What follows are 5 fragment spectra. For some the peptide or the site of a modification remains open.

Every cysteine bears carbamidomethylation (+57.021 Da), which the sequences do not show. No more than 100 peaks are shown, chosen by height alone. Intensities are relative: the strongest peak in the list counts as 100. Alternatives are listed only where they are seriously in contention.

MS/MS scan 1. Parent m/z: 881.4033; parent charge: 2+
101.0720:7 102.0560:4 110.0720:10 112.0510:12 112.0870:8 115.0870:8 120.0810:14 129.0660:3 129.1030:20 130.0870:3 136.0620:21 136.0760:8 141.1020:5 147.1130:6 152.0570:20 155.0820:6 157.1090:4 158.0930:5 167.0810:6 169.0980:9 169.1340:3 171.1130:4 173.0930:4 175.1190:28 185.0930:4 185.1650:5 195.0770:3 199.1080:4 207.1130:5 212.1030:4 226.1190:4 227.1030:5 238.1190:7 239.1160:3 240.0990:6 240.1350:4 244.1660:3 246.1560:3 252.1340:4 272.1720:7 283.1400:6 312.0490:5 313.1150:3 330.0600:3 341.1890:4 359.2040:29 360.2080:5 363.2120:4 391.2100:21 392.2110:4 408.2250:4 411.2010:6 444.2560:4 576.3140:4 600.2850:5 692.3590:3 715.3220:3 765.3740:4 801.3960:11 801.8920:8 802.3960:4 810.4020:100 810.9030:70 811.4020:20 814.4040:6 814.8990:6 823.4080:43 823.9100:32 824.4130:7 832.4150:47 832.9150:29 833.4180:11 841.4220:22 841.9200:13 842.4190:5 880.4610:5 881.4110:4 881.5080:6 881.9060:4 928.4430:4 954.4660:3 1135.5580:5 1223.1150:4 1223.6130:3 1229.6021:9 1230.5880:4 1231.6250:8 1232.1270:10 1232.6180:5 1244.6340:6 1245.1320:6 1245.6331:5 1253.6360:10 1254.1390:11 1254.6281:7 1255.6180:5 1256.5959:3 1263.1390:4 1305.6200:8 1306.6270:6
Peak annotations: 832.4150 prec-H3PO4^2+; 359.2040 y3; 832.9150 prec-H3PO4^2+ M+1; 175.1190 y1; 391.2100 b3; 120.0810 imm(F); 833.4180 prec-H3PO4^2+ M+2; 1305.6200 b13-H3PO4; 136.0760 imm(Y); 112.0870 imm(R-NH3); 1306.6270 b13-H3PO4 M+1; 207.1130 a2; 1135.5580 b11; 360.2080 y3 M+1; 158.0930 y1-NH3; 363.2120 a3; 392.2110 b3 M+1; 341.1890 y3-H2O; 157.1090 y1-H2O; 692.3590 b6
ID: YARPGFPSSTATS[Phospho]PSR
Probability: 98%
Close rivals: none close
Matched intensity: 25%
Protein match: TORC1 growth control complex subunit Kog1 (NCU00621, Q7SI31)
Order taken from the database: Y1-R3, P4-F6, P7-A11, T12-S13, P14-S15

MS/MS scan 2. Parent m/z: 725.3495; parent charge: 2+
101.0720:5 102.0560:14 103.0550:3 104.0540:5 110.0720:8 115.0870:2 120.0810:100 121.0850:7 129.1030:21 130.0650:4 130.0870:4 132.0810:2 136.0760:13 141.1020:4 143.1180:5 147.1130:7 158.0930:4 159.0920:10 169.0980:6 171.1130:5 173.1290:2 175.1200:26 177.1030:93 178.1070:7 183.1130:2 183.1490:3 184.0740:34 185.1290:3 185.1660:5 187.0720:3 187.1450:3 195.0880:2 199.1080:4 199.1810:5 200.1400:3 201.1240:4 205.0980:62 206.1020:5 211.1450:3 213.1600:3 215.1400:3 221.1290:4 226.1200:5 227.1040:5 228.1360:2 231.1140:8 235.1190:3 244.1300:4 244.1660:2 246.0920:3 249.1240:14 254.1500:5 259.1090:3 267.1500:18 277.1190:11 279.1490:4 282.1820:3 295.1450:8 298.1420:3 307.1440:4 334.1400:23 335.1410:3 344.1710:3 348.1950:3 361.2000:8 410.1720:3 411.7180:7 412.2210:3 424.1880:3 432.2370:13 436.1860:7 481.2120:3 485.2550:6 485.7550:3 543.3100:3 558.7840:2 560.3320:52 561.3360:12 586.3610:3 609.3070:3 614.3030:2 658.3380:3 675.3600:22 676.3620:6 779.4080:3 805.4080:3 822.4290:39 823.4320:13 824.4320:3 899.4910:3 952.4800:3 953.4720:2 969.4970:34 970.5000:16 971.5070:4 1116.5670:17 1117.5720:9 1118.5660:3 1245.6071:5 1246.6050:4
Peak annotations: 120.0810 imm(F); 177.1030 a2; 205.0980 b2; 560.3320 y4; 822.4290 y6; 969.4970 y7; 175.1200 y1; 334.1400 b3; 675.3600 y5; 267.1500 FF-CO internal; 1116.5670 y8; 970.5000 y7 M+1; 102.0560 imm(E); 249.1240 FE-CO internal; 823.4320 y6 M+1; 432.2370 y3; 561.3360 y4 M+1; 277.1190 FE internal; 159.0920 imm(W); 1117.5720 y8 M+1; 295.1450 FF internal; 361.2000 y2; 178.1070 a2 M+1; 411.7180 y6^2+; 121.0850 imm(F) M+1; 676.3620 y5 M+1; 485.2550 y7^2+; 1245.6071 y9; 206.1020 b2 M+1; 158.0930 y1-NH3; 971.5070 y7 M+2; 1246.6050 y9 M+1; 244.1300 DK internal; 485.7550 y7^2+ M+1; 335.1410 b3 M+1; 805.4080 y6-NH3; 424.1880 FEF internal; 658.3380 y5-NH3; 952.4800 y7-NH3; 344.1710 y2-NH3; 410.1720 FFD internal; 824.4320 y6 M+2; 200.1400 KA internal; 412.2210 y6^2+ M+1; 543.3100 y4-NH3; 481.2120 b4; 259.1090 FE-H2O internal; 1118.5660 y8 M+2; 558.7840 y8^2+; 614.3030 y9-H2O^2+
ID: GFEFFFDKAWR
Probability: 99%
Close rivals: none close
Matched intensity: 75%
Protein match: Elongation factor 1-gamma (NCU03826, Q7S7R7)
Order taken from the database: G1-F2

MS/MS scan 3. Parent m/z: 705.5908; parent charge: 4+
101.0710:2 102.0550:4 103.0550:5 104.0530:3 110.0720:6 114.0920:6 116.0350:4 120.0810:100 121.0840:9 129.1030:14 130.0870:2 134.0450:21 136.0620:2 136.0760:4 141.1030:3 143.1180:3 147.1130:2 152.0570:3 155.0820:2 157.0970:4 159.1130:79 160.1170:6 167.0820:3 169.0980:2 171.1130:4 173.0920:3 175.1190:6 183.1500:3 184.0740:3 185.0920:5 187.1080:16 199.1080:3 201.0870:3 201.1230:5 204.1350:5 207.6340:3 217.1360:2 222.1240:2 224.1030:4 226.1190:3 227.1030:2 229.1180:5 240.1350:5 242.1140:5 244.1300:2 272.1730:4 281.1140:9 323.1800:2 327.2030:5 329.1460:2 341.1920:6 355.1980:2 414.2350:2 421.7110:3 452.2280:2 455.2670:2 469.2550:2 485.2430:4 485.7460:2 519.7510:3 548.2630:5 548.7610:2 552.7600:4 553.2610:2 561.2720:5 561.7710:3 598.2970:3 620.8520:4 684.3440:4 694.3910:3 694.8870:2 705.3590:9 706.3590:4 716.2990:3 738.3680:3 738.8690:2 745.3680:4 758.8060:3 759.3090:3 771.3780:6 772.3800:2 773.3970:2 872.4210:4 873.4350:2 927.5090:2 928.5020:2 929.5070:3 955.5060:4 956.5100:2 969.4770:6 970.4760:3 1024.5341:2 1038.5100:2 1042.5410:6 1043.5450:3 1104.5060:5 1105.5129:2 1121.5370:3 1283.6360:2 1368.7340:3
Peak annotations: 120.0810 imm(F); 159.1130 a2; 187.1080 b2; 129.1030 y1-H2O; 121.0840 imm(F) M+1; 969.4770 y9; 341.1920 y3; 110.0720 imm(H); 160.1170 a2 M+1; 771.3780 y7; 201.1230 IS internal; 185.0920 SP internal; 204.1350 y2; 242.1140 PSG internal; 157.0970 VG internal; 872.4210 y8; 684.3440 y6; 102.0550 imm(E); 171.1130 GI internal; 485.2430 y9^2+; 224.1030 PSG-H2O internal; 199.1080 PT internal; 167.0820 SP-H2O internal; 143.1180 GI-CO internal; 226.1190 b3-H2O; 970.4760 y9 M+1; 519.7510 y10-H3PO4^2+; 147.1130 y1; 169.0980 b2-H2O; 101.0710 imm(Q); 155.0820 GP internal; 227.1030 PE internal; 244.1300 b3; 355.1980 PSGI internal; 485.7460 y9^2+ M+1; 130.0870 y1-NH3; 329.1460 SPSG internal; 772.3800 y7 M+1; 452.2280 y4-NH3; 469.2550 y4
ID: SVGGPETRFPISPSGITS[Phospho]PTSSQQHGK
Probability: 80%
Close rivals: SVGGPETRFPIS[Phospho]PSGITSPTSSQQHGK [5%]; none of these [15%]
Protein match: Rho-GTPase-activating protein 8 (NCU09537, Q7S2C4)

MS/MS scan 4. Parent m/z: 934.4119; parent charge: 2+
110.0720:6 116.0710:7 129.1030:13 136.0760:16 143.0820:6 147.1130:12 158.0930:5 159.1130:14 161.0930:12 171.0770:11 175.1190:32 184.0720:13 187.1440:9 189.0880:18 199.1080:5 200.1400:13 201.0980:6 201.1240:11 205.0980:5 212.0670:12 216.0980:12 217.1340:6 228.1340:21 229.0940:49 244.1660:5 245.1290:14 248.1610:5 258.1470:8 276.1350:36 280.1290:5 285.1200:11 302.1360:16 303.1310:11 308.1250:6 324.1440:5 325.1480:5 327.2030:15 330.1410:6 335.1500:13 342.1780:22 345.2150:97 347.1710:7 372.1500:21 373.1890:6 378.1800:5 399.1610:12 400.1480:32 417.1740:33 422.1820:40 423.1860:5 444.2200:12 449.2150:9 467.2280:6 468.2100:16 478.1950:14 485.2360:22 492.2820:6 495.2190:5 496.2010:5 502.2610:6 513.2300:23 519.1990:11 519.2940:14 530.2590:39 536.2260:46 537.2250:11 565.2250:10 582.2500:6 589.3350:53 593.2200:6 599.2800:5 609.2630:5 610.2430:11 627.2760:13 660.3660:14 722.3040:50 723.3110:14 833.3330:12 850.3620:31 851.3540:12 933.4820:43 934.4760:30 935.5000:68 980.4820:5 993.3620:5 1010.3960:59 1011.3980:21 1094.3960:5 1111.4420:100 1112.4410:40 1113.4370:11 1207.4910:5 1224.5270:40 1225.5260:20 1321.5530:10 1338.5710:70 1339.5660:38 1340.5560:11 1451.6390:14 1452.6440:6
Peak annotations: 1111.4420 y8; 1338.5710 y10; 1010.3960 y7; 722.3040 y5; 229.0940 NN internal; 536.2260 y4; 422.1820 y3; 1224.5270 y9; 1112.4410 y8 M+1; 530.2590 b5; 1339.5660 y10 M+1; 417.1740 b4; 400.1480 b4-NH3; 175.1190 y1; 850.3620 y6; 513.2300 b5-NH3; 342.1780 NNL internal; 1011.3980 y7 M+1; 228.1340 NL internal; 1225.5260 y9 M+1; 189.0880 b2; 723.3110 y5 M+1; 335.1500 y2; 200.1400 NL-CO internal; 627.2760 b6-NH3; 216.0980 TN internal; 161.0930 a2; 833.3330 y6-NH3; 399.1610 b4-H2O; 285.1200 b3-H2O; 171.0770 b2-H2O; 537.2250 y4 M+1; 1113.4370 y8 M+2; 303.1310 b3; 519.1990 y4-NH3; 1321.5530 y10-NH3; 201.0980 NN-CO internal; 502.2610 a5; 330.1410 TNN internal; 1207.4910 y9-NH3; 993.3620 y7-NH3; 423.1860 y3 M+1; 158.0930 y1-NH3
ID: STNNLNLTCQWNSCR
Probability: 99%
Close rivals: none close
Matched intensity: 56%
Protein match: pH-response transcription factor pacc-1 (pacc-1, Q7RVQ8)
Order taken from the database: S1-T2

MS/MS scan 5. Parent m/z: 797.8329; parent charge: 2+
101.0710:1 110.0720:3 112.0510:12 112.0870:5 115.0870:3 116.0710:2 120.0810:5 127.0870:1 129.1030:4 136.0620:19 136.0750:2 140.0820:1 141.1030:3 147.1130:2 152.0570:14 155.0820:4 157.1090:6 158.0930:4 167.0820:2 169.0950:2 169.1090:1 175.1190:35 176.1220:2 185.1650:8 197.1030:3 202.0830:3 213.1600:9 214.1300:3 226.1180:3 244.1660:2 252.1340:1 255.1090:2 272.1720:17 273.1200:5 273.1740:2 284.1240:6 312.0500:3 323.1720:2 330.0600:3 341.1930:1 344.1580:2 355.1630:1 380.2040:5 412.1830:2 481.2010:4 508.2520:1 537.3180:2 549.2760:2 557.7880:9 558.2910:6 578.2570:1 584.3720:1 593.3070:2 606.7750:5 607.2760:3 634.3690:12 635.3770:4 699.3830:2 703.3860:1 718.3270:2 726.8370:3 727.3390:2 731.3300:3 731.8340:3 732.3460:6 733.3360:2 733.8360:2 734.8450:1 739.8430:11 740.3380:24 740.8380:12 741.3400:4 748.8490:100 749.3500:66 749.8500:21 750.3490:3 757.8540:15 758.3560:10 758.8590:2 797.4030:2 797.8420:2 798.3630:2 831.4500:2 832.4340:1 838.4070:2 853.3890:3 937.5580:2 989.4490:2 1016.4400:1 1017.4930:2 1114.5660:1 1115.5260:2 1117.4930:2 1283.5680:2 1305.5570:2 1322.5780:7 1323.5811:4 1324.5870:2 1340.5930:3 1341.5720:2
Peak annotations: 748.8490 prec-H3PO4^2+; 749.3500 prec-H3PO4^2+ M+1; 175.1190 y1; 749.8500 prec-H3PO4^2+ M+2; 1322.5780 b14-H3PO4; 157.1090 y1-H2O; 120.0810 imm(F); 380.2040 b4-H3PO4; 273.1200 y2-NH3; 112.0870 imm(R-NH3); 1323.5811 b14-H3PO4 M+1; 158.0930 y1-NH3; 1340.5930 y14-H3PO4; 750.3490 prec-H3PO4^2+ M+3; 202.0830 GGS internal; 214.1300 b2; 853.3890 y9; 197.1030 b2-NH3; 344.1580 y3-NH3; 1117.4930 y11; 797.8420 prec^2+; 1283.5680 y13-H3PO4; 136.0750 imm(Y); 989.4490 b11-H3PO4; 176.1220 y1 M+1; 1324.5870 b14-H3PO4 M+2; 1016.4400 y10; 578.2570 y5-NH3; 508.2520 y4
ID: RGPS[Phospho]TYGGGSSFADR
Probability: 98%
Close rivals: none close
Matched intensity: 49%
Protein match: Translation initiation factor 4B (NCU00457, Q7RXY7)
Order taken from the database: R1-G2, P3-S4, G7-S11, F12-D14

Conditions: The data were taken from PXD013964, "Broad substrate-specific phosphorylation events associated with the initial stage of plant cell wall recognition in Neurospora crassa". This sample is of Neurospora crassa origin. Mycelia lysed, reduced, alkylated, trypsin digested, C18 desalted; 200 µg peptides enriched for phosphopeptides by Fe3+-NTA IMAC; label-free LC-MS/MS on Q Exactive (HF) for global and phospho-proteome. Cleaved with trypsin.